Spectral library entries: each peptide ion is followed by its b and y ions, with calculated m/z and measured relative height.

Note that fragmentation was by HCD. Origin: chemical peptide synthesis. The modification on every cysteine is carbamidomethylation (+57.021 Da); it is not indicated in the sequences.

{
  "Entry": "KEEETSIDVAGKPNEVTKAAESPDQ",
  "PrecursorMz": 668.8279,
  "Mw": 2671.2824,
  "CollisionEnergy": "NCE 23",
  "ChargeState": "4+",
  "m_z": [147.076, 262.103, 359.156, 446.188, 466.714, 516.248, 543.265, 551.767, 644.325, 704.310, 743.041, 757.378, 762.708, 772.052, 785.889, 804.403, 814.394, 817.394, 821.408, 842.745, 863.928, 914.452, 928.455, 932.421, 1031.489],
  "int": [33, 3, 15, 6, 5, 4, 2, 2, 3, 7, 10, 2, 3, 32, 4, 6, 7, 4, 7, 100, 6, 7, 6, 10, 2],
  "assignment": ["y1", "y2", "y3", "y4", "b8 2+", "b9 2+", "b15 3+", "b10 2+", "b12 2+", "b6", "b21 3+", "y14 2+", "y22 3+", "b22 3+", "y15 2+", "b23 3+", "b15 2+", "b7", "y16 2+", "b24 3+", "b16 2+", "b17 2+", "y18 2+", "b8", "b9"]
}

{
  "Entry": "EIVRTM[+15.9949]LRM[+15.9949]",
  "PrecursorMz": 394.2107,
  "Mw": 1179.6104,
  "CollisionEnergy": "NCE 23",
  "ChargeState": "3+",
  "m_z": [166.053, 243.134, 291.641, 322.154, 342.164, 420.215, 435.238, 469.749, 526.291, 683.321],
  "int": [3, 1, 1, 4, 2, 100, 12, 73, 3, 6],
  "assignment": ["y1", "b2", "y4 2+", "y2", "y5 2+", "y6 2+", "y3", "y7 2+", "y8 2+", "y5"]
}

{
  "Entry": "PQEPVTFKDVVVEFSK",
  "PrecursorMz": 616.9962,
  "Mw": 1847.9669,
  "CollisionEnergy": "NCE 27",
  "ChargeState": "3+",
  "m_z": [147.113, 226.119, 234.145, 354.700, 355.161, 381.213, 452.214, 461.748, 464.250, 510.256, 521.764, 525.795, 551.282, 571.298, 599.329, 609.324, 620.832, 649.853, 652.330, 670.366, 699.387, 708.393, 734.888, 747.914, 799.398, 807.461, 812.435, 851.938, 876.464, 922.488, 927.493, 1042.520, 1050.583, 1197.651, 1240.657, 1298.699, 1339.726, 1494.820],
  "int": [17, 78, 24, 1, 70, 29, 4, 1, 2, 20, 49, 25, 25, 25, 16, 38, 8, 16, 24, 8, 5, 55, 13, 100, 34, 31, 86, 2, 44, 78, 3, 1, 14, 6, 2, 6, 1, 1],
  "assignment": ["y1", "b2", "y2", "y6 2+", "b3", "y3", "b4", "y8 2+", "b8 2+", "y4", "b9 2+", "y9 2+", "b5", "b10 2+", "y10 2+", "y5", "b11 2+", "y11 2+", "b6", "b12 2+", "y12 2+", "y6", "b13 2+", "y13 2+", "b7", "y7", "y14 2+", "b15 2+", "y15 2+", "y8", "b8", "b9", "y9", "y10", "b11", "y11", "b12", "y13"]
}

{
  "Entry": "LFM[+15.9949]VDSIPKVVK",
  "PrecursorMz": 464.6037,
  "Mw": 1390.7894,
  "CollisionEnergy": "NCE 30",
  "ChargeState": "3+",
  "m_z": [147.113, 173.128, 246.181, 261.160, 285.702, 342.244, 345.250, 385.760, 408.195, 443.274, 473.345, 492.808, 507.264, 566.326, 570.397, 622.291, 639.860, 683.481, 709.323, 770.513, 885.540, 984.609],
  "int": [16, 6, 14, 16, 23, 1, 11, 3, 12, 11, 7, 13, 3, 31, 100, 4, 22, 6, 8, 23, 44, 28],
  "assignment": ["y1", "y3 2+", "y2", "b2", "y5 2+", "y6 2+", "y3", "y7 2+", "b3", "y8 2+", "y4", "y9 2+", "b4", "y10 2+", "y5", "b5", "y11 2+", "y6", "b6", "y7", "y8", "y9"]
}

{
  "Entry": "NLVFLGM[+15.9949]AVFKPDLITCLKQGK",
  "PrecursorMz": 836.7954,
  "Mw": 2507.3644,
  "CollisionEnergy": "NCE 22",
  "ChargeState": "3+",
  "m_z": [228.134, 327.203, 332.193, 474.271, 474.271, 530.813, 587.355, 636.853, 700.900, 774.434, 834.450, 859.487, 933.005, 961.516, 961.518, 1018.058, 1091.592, 1141.126, 1272.698],
  "int": [50, 57, 4, 19, 19, 4, 12, 7, 7, 5, 6, 8, 8, 64, 64, 37, 100, 49, 9],
  "assignment": ["b2", "b3", "y3", "y8 2+", "b4", "y9 2+", "b5", "y11 2+", "y12 2+", "y13 2+", "y7", "y15 2+", "y16 2+", "y17 2+", "b9", "y18 2+", "y19 2+", "y20 2+", "y11"]
}

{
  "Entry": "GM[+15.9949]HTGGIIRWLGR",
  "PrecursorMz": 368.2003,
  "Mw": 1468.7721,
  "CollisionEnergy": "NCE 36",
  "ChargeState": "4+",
  "m_z": [175.119, 232.140, 344.206, 345.224, 400.748, 457.290, 485.801, 514.312, 531.304, 564.835],
  "int": [51, 22, 27, 16, 100, 9, 24, 15, 41, 13],
  "assignment": ["y1", "y2", "y5 2+", "y3", "y6 2+", "y7 2+", "y8 2+", "y9 2+", "y4", "y10 2+"]
}

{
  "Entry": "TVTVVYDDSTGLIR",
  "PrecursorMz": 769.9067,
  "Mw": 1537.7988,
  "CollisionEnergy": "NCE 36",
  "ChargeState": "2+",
  "m_z": [175.119, 201.123, 288.203, 302.171, 401.239, 401.287, 458.309, 500.308, 559.356, 646.388, 761.415, 876.442, 1039.505, 1138.574, 1237.642, 1338.690],
  "int": [25, 89, 5, 36, 11, 1, 8, 2, 5, 58, 44, 40, 100, 77, 17, 31],
  "assignment": ["y1", "b2", "y2", "b3", "b4", "y3", "y4", "b5", "y5", "y6", "y7", "y8", "y9", "y10", "y11", "y12"]
}

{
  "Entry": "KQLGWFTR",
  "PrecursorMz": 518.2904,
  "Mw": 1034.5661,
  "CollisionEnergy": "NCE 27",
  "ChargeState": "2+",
  "m_z": [175.119, 257.161, 276.167, 370.245, 390.214, 423.235, 427.266, 454.243, 609.314, 613.346, 666.336, 760.414, 779.420, 861.462, 907.478],
  "int": [6, 9, 4, 10, 1, 11, 2, 4, 8, 3, 51, 2, 100, 1, 86],
  "assignment": ["y1", "b2", "y2", "b3", "y6 2+", "y3", "b4", "y7 2+", "y4", "b5", "y5", "b6", "y6", "b7", "y7"]
}

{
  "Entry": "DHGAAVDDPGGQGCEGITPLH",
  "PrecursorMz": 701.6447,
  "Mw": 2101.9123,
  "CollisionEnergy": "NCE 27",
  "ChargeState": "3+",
  "m_z": [156.077, 253.093, 269.161, 366.214, 381.152, 439.686, 452.189, 463.724, 467.261, 468.196, 496.707, 551.257, 556.264, 560.736, 580.345, 589.247, 637.367, 661.812, 666.284, 733.784, 762.294, 766.409, 781.311, 869.360, 926.440, 935.385, 983.461, 992.407],
  "int": [100, 17, 7, 57, 8, 5, 14, 10, 57, 13, 9, 24, 5, 12, 6, 12, 37, 49, 20, 6, 11, 20, 84, 8, 12, 16, 35, 11],
  "assignment": ["y1", "b2", "y2", "y3", "b4", "b9 2+", "b5", "y8 2+", "y4", "b10 2+", "b11 2+", "b6", "y10 2+", "b12 2+", "y5", "b13 2+", "y6", "y13 2+", "b7", "b15 2+", "b16 2+", "y7", "b8", "b18 2+", "y8", "b10", "y9", "b11"]
}

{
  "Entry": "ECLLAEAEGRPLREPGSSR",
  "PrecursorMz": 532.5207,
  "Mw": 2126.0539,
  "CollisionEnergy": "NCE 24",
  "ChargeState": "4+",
  "m_z": [175.119, 290.081, 403.165, 404.558, 447.573, 471.252, 499.773, 503.257, 514.266, 516.249, 537.945, 575.639, 587.286, 606.334, 613.334, 632.300, 666.678, 670.337, 770.895],
  "int": [1, 5, 2, 2, 1, 8, 1, 1, 26, 1, 100, 68, 1, 1, 50, 1, 3, 1, 1],
  "assignment": ["y1", "b2", "b3", "y11 3+", "y12 3+", "y13 3+", "y9 2+", "y5", "y14 3+", "b4", "y15 3+", "y16 3+", "b5", "y11 2+", "y17 3+", "y6", "y18 3+", "b12 2+", "y14 2+"]
}

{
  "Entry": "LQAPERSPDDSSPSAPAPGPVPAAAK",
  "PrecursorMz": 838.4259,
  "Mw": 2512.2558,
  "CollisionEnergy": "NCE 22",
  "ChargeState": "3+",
  "m_z": [147.113, 218.150, 242.150, 289.187, 313.187, 327.203, 360.224, 404.240, 410.240, 439.758, 457.277, 488.285, 523.803, 539.282, 555.265, 598.781, 615.846, 642.297, 653.398, 659.362, 690.823, 695.383, 702.878, 710.420, 734.339, 769.858, 782.416, 807.472, 818.384, 853.903, 866.431, 878.509, 902.429, 930.940, 975.562, 979.466, 994.495, 1029.000, 1046.599, 1101.045, 1109.522, 1133.631, 1136.564, 1148.564, 1196.554, 1230.684, 1283.586, 1467.671, 1538.708, 1706.798],
  "int": [2, 3, 24, 3, 18, 1, 1, 70, 1, 3, 22, 87, 16, 1, 2, 3, 81, 17, 6, 6, 4, 1, 1, 4, 16, 66, 2, 75, 9, 30, 1, 7, 1, 1, 100, 1, 1, 4, 4, 7, 3, 3, 8, 1, 3, 8, 28, 3, 18, 4],
  "assignment": ["y1", "y2", "b2", "y3", "b3", "y7 2+", "y4", "y9 2+", "b4", "y10 2+", "y5", "y11 2+", "y12 2+", "b5", "b10 2+", "b11 2+", "y14 2+", "b12 2+", "y7", "y15 2+", "b13 2+", "b6", "y16 2+", "y8", "b14 2+", "b15 2+", "b7", "y9", "b16 2+", "b17 2+", "y19 2+", "y10", "b18 2+", "b19 2+", "y11", "b20 2+", "b9", "b21 2+", "y12", "y23 2+", "b10", "y13", "y24 2+", "b24 2+", "b11", "y14", "b12", "b14", "b15", "b17"]
}